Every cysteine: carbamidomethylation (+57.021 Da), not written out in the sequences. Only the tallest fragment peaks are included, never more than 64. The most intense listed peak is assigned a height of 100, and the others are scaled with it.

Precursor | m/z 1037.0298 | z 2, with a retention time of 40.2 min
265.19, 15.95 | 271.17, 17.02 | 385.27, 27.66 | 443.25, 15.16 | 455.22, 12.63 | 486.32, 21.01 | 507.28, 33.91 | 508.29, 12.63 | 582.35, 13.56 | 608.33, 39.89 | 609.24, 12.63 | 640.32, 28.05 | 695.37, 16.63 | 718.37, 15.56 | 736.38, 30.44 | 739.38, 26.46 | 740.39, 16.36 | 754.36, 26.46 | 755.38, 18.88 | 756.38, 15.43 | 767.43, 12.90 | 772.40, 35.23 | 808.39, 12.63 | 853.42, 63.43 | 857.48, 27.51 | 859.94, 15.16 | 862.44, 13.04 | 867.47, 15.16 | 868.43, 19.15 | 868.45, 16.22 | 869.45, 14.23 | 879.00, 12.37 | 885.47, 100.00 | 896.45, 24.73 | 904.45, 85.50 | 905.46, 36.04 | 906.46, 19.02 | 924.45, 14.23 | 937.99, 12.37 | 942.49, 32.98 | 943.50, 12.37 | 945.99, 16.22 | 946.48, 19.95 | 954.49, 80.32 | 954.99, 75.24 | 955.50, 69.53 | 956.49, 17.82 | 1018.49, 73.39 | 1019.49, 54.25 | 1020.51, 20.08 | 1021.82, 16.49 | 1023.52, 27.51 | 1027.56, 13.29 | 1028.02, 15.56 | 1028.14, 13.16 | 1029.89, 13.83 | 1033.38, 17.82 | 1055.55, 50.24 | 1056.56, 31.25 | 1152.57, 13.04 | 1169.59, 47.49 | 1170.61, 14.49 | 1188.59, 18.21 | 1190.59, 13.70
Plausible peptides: {"SAIITNDGIGINPAQTAGNVF": 0.99}
Modified residues: none | Chemical formula: C90H145N25O31 | Theoretical neutral mass: 2072.0538 Da | Precursor error: -4.2 ppm | Intensity explained: 53% | Bonds covered: 11 of 20 | Source protein: Ubiquitin-fold modifier 1 (UFM1, P61960) | Organism: Homo sapiens | Observed mass: 2072.045 Da | Specificity: one end was not made by the enzyme | Stretches of unproven order: S1-I4, N6-G8, P13-A14, A17-N19, V20-F21
Peak labels: 265.19 -> y2 | 507.28 -> y5 | 608.33 -> y6 | 736.38 -> y7 | 904.45 -> y9 | 1018.49 -> y10 | 1188.59 -> y12 | 385.27 -> b4 | 486.32 -> b5 | 772.40 -> b8 | 885.47 -> b9 | 942.49 -> b10 | 1055.55 -> b11 | 1169.59 -> b12 | 718.37 -> y7-H2O | 582.35 -> b6-H2O | 754.36 -> b8-H2O | 867.47 -> b9-H2O | 868.43 -> b9-NH3 | 924.45 -> b10-H2O | 1152.57 -> b12-NH3 | 857.48 -> a9 | 1028.02 -> precursor-H2O++ | 508.29 -> y5 M+1 | 609.24 -> y6 M+1 | 905.46 -> y9 M+1 | 943.50 -> b10 M+1 | 1019.49 -> y10 M+1 | 1056.56 -> b11 M+1

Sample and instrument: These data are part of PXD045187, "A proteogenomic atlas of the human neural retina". Organism of origin: Homo sapiens. Sample details: material: neural retina; clinical group: healthy (no visual impairment). enzyme=chymotrypsin. Instrument used: timsTOF Pro 2. Low-resolution MS/MS; allow 0.5 m/z on fragment masses.